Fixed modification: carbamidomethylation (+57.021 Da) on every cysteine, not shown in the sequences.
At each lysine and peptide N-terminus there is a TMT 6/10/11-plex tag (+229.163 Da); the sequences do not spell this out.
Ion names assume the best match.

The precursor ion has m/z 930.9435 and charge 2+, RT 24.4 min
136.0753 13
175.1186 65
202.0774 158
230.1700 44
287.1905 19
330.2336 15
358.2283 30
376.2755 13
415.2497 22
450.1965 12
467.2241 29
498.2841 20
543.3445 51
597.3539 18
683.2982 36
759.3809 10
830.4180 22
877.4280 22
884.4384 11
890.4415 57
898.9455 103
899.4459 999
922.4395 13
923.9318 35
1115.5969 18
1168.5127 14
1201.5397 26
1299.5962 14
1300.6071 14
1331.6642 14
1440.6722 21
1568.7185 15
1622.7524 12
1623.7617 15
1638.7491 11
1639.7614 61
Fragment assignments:
  136.0753 immonium Y
  175.1186 y1
  230.1700 intact tag
  287.1905 b1
  330.2336 a2
  358.2283 b2
  415.2497 b3
  450.1965 y3-NH3
  467.2241 y3
  498.2841 b4-CH4SO
  597.3539 b5-CH4SO
  683.2982 y5
  898.9455 parent-CH4SO^2
  922.4395 parent-NH3^2
  1299.5962 y11
  1300.6071 y11 iso1
Call: GAGM(ox)VSSTLESEYER (0.90)
PTMs: oxidation on M4 | Calculated monoisotopic mass: 1859.8774 Da | Precursor mass error: -2.7 ppm | Measured neutral mass: 1859.872 Da | Order not shown by the fragments: V5-E10, S11-E12, Y13-E14

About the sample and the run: The sample was prepared from Chryseobacterium sp. P567. The sample: strain: WX1; material: cells; time: 24 h; medium: doxycycline degradation medium. Protease used: trypsin. MS/MS on Orbitrap Exploris 480, fragmentation by HCD.